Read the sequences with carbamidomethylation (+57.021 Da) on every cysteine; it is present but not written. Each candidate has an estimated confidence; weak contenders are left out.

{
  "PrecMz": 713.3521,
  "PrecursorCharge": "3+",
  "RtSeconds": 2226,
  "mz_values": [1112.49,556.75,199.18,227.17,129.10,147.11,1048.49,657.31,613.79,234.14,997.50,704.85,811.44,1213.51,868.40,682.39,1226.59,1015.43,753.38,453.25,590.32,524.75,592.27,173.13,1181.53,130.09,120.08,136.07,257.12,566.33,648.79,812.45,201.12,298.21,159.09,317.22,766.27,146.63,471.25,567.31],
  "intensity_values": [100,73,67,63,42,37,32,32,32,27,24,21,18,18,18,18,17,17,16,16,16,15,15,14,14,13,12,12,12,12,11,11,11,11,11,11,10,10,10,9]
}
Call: ILANATLNNTPM[+15.9949]DYNEISK
Probability: 0.99
Molecular formula: C91H148N24O33S
Theoretical neutral mass: 2137.0361 Da
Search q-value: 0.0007
Protein's organism: Caenorhabditis elegans
Residues the ladder does not order: N4-T10, N15-I17
Annotation: {"y1-H2O+": 129.10, "y1-NH3+": 130.09, "immonium Y": 136.07, "y1+": 147.11, "internal IS-CO": 173.13, "a2+": 199.18, "internal IS": 201.12, "b2+": 227.17, "y2+": 234.14, "internal ANA": 257.12, "b3+": 298.21, "y9-CH4SO++": 524.75, "y9++": 556.75, "b6-H2O+": 566.33, "b6-NH3+": 567.31, "y5+": 590.32, "y6+": 753.38, "internal PM[+15.9949]DYNE": 766.27, "y7+": 868.40, "y8+": 1015.43, "y9-CH4SO+": 1048.49, "y9+": 1112.49}

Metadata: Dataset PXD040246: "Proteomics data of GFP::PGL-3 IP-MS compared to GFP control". Biological source: Caenorhabditis elegans. Sample conditions: material: embryos; treatment: heat stress (26 °C); extract: GFP-Trap immunoprecipitation. Proteolysis was carried out with trypsin. The fragmentation method was HCD, and the measurements were made on Orbitrap Exploris 480.